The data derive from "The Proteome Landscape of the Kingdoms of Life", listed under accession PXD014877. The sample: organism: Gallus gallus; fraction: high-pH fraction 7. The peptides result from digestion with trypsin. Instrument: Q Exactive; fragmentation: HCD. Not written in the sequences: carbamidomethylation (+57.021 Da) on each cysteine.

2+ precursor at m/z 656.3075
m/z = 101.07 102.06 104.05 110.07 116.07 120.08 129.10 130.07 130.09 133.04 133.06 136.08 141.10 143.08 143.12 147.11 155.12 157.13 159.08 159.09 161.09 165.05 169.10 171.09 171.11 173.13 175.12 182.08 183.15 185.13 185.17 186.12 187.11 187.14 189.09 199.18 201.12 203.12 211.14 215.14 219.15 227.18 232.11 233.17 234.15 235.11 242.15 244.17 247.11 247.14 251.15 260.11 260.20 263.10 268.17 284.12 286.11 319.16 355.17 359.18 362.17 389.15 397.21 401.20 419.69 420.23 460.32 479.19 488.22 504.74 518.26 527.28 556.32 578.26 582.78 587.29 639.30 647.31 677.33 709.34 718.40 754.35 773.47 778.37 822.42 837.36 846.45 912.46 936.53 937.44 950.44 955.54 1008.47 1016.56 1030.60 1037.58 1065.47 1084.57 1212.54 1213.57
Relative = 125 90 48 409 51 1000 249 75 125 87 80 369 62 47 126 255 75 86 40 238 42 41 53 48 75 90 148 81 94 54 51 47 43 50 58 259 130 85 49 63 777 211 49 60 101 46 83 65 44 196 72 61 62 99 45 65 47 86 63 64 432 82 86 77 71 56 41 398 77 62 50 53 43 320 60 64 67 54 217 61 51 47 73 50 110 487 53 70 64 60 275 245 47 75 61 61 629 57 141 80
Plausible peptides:
1. VFDLCVVCGDK, probability 99%
Calculated mass: 1310.5999 Da; Share of listed intensity explained: 49%; Measured neutral mass: 1310.600 Da; Residues the ladder does not order: G9-D10
Assigned peaks: 120.08 (imm(F)) | 129.10 (y1-H2O) | 130.09 (y1-NH3) | 133.04 (imm(C(cam))) | 147.11 (y1) | 219.15 (a2) | 232.11 (int CV-CO) | 235.11 (int FD-CO) | 247.14 (b2) | 260.11 (int CV) | 263.10 (int FD) | 319.16 (y3) | 359.18 (int CVV) | 362.17 (b3) | 389.15 (int DLC) | 479.19 (y4) | 488.22 (int DLCV) | 578.26 (y5) | 677.33 (y6) | 837.36 (y7) | 950.44 (y8) | 1065.47 (y9) | 1212.54 (y10)